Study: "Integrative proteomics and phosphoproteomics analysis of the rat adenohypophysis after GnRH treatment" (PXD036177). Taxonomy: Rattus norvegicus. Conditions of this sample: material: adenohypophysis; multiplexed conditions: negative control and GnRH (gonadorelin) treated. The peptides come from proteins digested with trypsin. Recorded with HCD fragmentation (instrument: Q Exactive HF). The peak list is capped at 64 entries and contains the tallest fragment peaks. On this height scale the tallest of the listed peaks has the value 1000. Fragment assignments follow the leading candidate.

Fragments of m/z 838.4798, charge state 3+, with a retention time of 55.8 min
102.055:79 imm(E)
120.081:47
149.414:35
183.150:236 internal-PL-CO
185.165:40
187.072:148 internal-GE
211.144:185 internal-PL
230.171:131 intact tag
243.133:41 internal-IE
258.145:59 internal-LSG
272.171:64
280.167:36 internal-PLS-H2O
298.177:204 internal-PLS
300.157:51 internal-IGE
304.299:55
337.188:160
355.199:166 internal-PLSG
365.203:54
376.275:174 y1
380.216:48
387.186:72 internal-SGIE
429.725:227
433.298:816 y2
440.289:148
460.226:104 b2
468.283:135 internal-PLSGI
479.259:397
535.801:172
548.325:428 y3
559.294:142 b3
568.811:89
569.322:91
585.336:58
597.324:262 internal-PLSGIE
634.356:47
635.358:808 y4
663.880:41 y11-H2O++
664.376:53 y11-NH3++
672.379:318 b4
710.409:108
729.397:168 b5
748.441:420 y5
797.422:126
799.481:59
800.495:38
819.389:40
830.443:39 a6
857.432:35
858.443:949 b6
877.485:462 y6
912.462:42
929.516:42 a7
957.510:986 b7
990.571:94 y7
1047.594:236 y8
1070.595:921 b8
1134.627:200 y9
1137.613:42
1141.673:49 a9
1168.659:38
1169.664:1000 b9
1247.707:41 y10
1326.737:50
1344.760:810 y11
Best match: [TMT6plex]-DDVIGEVLVPLSGIELSDGK[TMT6plex], probability 99%
Modified residues: a TMT 6/10/11-plex tag on the N-terminus and a TMT 6/10/11-plex tag on K20 | Calculated monoisotopic mass: 2512.4042 Da | Matched intensity: 83% | Backbone bonds with an ion: 18 of 19 | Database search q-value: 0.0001 | From protein: Synaptotagmin-4 (Syt4, P50232) | Organism: Rattus norvegicus | Measured neutral mass: 2512.418 Da | Order taken from the database: D1-D2